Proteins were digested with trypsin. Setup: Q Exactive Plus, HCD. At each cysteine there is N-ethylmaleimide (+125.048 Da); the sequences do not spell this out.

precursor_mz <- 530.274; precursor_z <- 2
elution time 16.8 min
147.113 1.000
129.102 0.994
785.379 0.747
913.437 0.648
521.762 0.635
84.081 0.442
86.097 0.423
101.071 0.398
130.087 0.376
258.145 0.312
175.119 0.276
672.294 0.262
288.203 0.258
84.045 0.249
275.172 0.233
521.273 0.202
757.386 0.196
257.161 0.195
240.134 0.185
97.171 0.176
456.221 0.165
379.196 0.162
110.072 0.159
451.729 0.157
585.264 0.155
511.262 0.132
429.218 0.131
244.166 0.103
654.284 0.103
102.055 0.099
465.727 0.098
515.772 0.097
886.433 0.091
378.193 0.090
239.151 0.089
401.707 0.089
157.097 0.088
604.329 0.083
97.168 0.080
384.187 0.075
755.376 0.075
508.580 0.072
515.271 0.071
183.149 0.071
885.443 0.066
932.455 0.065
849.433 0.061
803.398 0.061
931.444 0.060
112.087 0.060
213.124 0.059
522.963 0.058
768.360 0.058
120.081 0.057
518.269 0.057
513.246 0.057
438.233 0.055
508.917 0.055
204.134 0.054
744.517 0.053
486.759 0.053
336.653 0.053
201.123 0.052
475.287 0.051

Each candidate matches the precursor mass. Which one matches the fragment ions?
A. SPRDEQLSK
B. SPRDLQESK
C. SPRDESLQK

Pick C, SPRDESLQK. A count of matched b and y ions gives 8 for A, 6 for B and 12 for C.

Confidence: high
What each peak is: y1 (147.113); y1-H2O (129.102); b7 (785.379); b8 (913.437); p-NH3++ (521.762); immonium K-NH3 (84.081); immonium L/I (86.097); immonium Q (101.071); y1-NH3 (130.087); y2-NH3 (258.145); b6 (672.294); immonium E-H2O (84.045); y2 (275.172); p-H2O++ (521.273); a7 (757.386); y2-H2O (257.161); b4 (456.221); b5 (585.264); b6-H2O (654.284); immonium E (102.055); a2 (157.097); y5 (604.329); b7-H2O++ (384.187); a8 (885.443); immonium R-NH3 (112.087); b7-NH3 (768.360); y7++ (438.233); y8++ (486.759); b6++ (336.653); internal SL (201.123); y4 (475.287)